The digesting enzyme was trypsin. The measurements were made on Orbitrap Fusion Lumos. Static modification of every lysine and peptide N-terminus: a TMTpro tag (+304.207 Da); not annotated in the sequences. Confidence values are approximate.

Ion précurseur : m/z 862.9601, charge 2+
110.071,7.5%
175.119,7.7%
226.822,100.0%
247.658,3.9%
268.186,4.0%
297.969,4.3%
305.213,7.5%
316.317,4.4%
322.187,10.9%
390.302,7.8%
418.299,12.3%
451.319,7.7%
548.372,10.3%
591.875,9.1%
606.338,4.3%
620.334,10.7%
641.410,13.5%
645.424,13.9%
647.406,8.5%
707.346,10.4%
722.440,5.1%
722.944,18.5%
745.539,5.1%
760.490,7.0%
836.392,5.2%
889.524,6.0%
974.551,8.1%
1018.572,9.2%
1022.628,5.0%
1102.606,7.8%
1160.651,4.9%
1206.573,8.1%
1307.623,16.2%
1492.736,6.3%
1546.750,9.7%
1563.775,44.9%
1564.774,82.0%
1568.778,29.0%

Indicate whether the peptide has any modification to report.
No.

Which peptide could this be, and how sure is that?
{"LTGALEEAANEFR": "near certain"}

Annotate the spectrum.
m/z 175.119: y1
m/z 322.187: y2
m/z 707.346: y6
m/z 836.392: y7
m/z 1206.573: y11
m/z 1307.623: y12
m/z 418.299: b1
m/z 647.406: b4
m/z 760.490: b5
m/z 889.524: b6
m/z 1018.572: b7
m/z 1160.651: b9
m/z 390.302: a1
m/z 548.372: a3
m/z 305.213: whole tag

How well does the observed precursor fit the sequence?
m/z (calc) = 862.9606; error = -0.5 ppm.

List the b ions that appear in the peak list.
b1, b4, b5, b6, b7 and b9.

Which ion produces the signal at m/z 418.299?
The peak at m/z 418.299 belongs to b1, i.e. the first residue (L), charge 1+.